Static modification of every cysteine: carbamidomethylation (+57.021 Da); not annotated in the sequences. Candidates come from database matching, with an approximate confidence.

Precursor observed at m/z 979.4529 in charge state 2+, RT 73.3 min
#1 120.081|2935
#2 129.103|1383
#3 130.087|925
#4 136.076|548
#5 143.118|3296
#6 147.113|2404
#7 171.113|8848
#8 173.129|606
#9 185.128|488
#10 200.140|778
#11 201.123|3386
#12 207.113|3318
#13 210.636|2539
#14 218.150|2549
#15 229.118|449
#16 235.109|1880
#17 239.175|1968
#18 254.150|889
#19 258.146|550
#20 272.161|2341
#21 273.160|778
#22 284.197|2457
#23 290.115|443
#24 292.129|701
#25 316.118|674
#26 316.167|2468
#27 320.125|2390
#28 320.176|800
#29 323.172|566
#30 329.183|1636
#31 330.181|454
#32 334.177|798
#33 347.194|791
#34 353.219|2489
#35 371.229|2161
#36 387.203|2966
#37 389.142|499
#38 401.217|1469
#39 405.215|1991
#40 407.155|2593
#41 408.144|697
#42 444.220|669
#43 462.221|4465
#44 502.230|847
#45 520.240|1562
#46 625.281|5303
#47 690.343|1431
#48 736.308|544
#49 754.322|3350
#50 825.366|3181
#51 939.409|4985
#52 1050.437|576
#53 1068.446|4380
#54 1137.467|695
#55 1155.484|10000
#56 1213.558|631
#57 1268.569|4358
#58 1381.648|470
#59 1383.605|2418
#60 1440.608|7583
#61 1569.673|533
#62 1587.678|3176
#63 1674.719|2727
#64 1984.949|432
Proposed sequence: VAISFGDLSENAEYDEAK (99%)
Elemental formula: C85H128N20O33
Share of listed intensity explained: 84%
Bond coverage: 16 of 17
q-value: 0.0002
Source protein: Transcription elongation factor GreA (greA, Q181F4)
Taxon: Clostridioides difficile
Neutral mass: 1956.891 Da
Ions assigned: 120.081 (Imm-F); 129.103 (y1-H2O); 130.087 (y1-NH3); 136.076 (Imm-Y); 143.118 (a2); 147.113 (y1); 171.113 (b2); 185.128 (int AI); 200.140 (y2-H2O); 201.123 (y2-NH3); 207.113 (int SF-CO); 218.150 (y2); 229.118 (int DL); 235.109 (int SF); 254.150 (int AIS-H2O); 272.161 (int AIS); 284.197 (b3); 292.129 (int SFG); 320.125 (int FGD); 329.183 (y3-H2O); 347.194 (y3); 353.219 (b4-H2O); 371.229 (b4); 405.215 (int ISFG); 407.155 (int SFGD); 408.144 (int EYD); 462.221 (y4); 625.281 (y5); 690.343 (b7); 736.308 (y6-H2O); 754.322 (y6); 825.366 (y7); 939.409 (y8); 1050.437 (y9-H2O); 1068.446 (y9); 1137.467 (y10-H2O); 1155.484 (y10); 1268.569 (y11); 1383.605 (y12); 1440.608 (y13); 1569.673 (y14-H2O); 1587.678 (y14); 1674.719 (y15)

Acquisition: Sample organism: Clostridioides difficile 630. Conditions of this sample: strain: 630; material: spores; extract: total spore proteins, urea 8 M. The protease used was trypsin. Instrument = Q Exactive HF; fragmentation = HCD.